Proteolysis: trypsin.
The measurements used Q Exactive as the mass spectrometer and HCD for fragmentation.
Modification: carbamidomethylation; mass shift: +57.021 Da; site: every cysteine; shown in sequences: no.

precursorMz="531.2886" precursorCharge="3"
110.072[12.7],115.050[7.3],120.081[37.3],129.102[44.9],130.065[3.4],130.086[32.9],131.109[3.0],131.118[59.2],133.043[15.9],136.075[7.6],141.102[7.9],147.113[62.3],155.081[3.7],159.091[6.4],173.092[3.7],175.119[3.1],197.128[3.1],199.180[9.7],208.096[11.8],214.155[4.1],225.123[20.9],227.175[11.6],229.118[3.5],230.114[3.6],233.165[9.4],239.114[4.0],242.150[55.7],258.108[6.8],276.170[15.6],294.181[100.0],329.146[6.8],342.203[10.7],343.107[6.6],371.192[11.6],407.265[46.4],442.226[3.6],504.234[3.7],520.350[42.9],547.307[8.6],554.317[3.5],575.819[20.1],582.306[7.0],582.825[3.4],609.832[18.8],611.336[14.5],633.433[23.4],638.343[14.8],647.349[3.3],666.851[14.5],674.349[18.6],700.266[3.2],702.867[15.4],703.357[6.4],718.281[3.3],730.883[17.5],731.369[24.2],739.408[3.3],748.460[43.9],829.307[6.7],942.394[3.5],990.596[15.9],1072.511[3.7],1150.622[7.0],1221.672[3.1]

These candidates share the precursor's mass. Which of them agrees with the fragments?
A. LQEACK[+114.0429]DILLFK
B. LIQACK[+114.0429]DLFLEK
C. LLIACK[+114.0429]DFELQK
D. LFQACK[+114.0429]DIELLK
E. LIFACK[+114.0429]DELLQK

Choice A, LQEACK[+114.0429]DILLFK. Matches (b and y ions) = 15 for A, 2 for B, 2 for C, 1 for D and 2 for E.

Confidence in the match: confident
Fragment assignments: y2 at 294.181, y1 at 147.113, b2 at 242.150, y3 at 407.265, y1-H2O at 129.102, y6 at 748.460, y4 at 520.350, immonium F at 120.081, y1-NH3 at 130.086, y11-NH3++ at 731.369, y5 at 633.433, b2-NH3 at 225.123, y8++ at 575.819, y11-H2O++ at 730.883, y7 at 990.596, immonium C(cam) at 133.043, y2-H2O at 276.170, y10-H2O++ at 666.851, y9++ at 611.336, int(IL) at 227.175, b3 at 371.192, int(DIL) at 342.203, int(IL-CO) at 199.180, y8 at 1150.622, int(QE) at 258.108, int(QEA) at 329.146, a2 at 214.155, b8 at 1072.511, b4 at 442.226, int(QE-CO) at 230.114, int(DI) at 229.118, b7-NH3 at 942.394, y9 at 1221.672